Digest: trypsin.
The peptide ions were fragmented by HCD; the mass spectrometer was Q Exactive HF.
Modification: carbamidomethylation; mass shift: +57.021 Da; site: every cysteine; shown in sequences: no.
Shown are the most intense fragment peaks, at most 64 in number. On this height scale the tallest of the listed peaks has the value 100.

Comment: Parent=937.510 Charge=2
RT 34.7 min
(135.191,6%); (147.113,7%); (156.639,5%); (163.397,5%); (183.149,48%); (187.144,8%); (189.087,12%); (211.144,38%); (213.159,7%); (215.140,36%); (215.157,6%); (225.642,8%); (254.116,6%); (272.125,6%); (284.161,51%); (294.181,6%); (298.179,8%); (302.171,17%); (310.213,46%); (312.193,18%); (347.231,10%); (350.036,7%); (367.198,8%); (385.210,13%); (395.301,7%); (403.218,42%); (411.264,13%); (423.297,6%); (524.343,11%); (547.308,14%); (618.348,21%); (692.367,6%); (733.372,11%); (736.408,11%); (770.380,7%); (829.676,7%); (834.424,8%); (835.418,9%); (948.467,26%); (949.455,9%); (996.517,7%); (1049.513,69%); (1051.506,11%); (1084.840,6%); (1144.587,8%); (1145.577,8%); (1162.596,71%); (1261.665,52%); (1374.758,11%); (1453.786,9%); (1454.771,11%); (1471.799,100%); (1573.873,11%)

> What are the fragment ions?
147.113 -> y1 | 183.149 -> internal PI-CO | 187.144 -> internal TI-CO | 189.087 -> b2 | 211.144 -> internal PI | 213.159 -> internal IV | 215.140 -> internal TI | 254.116 -> internal AAE-H2O | 272.125 -> internal AAE | 284.161 -> b3-H2O | 294.181 -> internal ITP-H2O | 302.171 -> b3 | 310.213 -> internal PIV | 312.193 -> internal ITP | 347.231 -> y3 | 385.210 -> b4-H2O | 403.218 -> b4 | 411.264 -> internal TPIV | 423.297 -> internal PIVI | 524.343 -> internal PIVIT | 547.308 -> y5 | 618.348 -> y6 | 733.372 -> y7 | 736.408 -> y14^2 | 834.424 -> y8 | 948.467 -> y9 | 1049.513 -> y10 | 1144.587 -> y11-H2O | 1145.577 -> y11-NH3 | 1162.596 -> y11 | 1261.665 -> y12 | 1374.758 -> y13 | 1453.786 -> y14-H2O | 1454.771 -> y14-NH3 | 1471.799 -> y14

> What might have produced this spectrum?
{"STITPIVITNTDAAESIK": "99%"}

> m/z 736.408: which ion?
m/z 736.408 is identified as y14^2, representing the last 14 residues (PIVITNTDAAESIK), charge 2+.

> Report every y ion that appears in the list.
y1, y3, y5, y6, y7, y8, y9, y10, y11, y12, y13 and y14.

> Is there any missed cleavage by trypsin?
Missed sites: 0.

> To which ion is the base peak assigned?
m/z 1471.799 is labelled y14, which refers to the last 14 residues (PIVITNTDAAESIK), charge 1+.